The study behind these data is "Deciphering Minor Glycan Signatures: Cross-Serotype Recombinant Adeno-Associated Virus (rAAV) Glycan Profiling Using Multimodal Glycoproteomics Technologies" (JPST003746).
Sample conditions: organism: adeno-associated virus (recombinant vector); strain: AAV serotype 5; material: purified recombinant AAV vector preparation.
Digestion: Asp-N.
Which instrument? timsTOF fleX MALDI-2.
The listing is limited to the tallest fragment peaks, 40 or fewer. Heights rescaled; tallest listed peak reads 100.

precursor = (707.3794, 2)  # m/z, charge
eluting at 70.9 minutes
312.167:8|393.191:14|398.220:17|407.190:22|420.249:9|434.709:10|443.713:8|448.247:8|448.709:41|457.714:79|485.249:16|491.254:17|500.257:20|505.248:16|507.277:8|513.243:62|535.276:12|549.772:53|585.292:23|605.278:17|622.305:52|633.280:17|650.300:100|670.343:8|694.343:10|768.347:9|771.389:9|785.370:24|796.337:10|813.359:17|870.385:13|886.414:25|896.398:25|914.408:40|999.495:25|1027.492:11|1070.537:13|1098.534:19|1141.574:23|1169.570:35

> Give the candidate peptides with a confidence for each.
* DSGPRHYTIAALL, probability 99%

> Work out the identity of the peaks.
b7++ at 407.190; b8-H2O++ at 448.709; b8++ at 457.714; a5+ at 485.249; b9-H2O++ at 505.248; b5+ at 513.243; b10++ at 549.772; b11++ at 585.292; a6+ at 622.305; b6-NH3+ at 633.280; b6+ at 650.300; a7+ at 785.370; b7-NH3+ at 796.337; b7+ at 813.359; a8+ at 886.414; b8-H2O+ at 896.398; b8+ at 914.408; a9+ at 999.495; b9+ at 1027.492; a10+ at 1070.537; b10+ at 1098.534; a11+ at 1141.574; b11+ at 1169.570

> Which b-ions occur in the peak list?
b5, b6, b7, b8, b9, b10 and b11.

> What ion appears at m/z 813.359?
The peak at m/z 813.359 is b7+: the first 7 residues (DSGPRHY), charge 1+.